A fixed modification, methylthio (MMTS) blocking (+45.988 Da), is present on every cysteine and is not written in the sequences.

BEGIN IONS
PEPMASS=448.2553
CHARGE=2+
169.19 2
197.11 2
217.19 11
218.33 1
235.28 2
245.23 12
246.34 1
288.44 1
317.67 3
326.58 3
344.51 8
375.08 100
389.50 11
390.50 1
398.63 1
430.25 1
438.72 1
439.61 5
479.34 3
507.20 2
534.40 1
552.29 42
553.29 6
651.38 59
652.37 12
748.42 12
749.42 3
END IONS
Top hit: FPVYTLR [0.99]
Elemental formula: C44H66N10O10 | Calculated monoisotopic mass: 894.4963 Da | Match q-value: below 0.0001 | Protein match: Myosin heavy chain, muscle (BEMITA_LOCUS1370, A0A9P0A0Z4) | Order taken from the database: T5-R7
Matched peaks:
y3 +TLR	389.50
y4 +Y	552.29
y5 +V	651.38
y5++	326.58
y6 +P	748.42
y6++	375.08
b2 +FP	245.23
b3 +V	344.51
b4 +Y	507.20
a2	217.19
a4	479.34
y3 iso1	390.50
y4 iso1	553.29
y5 iso1	652.37
y6 iso1	749.42

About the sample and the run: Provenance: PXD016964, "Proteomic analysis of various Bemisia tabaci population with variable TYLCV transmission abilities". This sample is of Bemisia tabaci origin. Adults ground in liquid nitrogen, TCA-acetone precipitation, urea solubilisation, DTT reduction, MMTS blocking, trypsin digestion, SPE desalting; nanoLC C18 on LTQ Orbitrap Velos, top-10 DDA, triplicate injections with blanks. Proteolytic enzyme: trypsin. MS used: LTQ Orbitrap Velos. Fragment masses are of low resolution, good to about 0.5 m/z.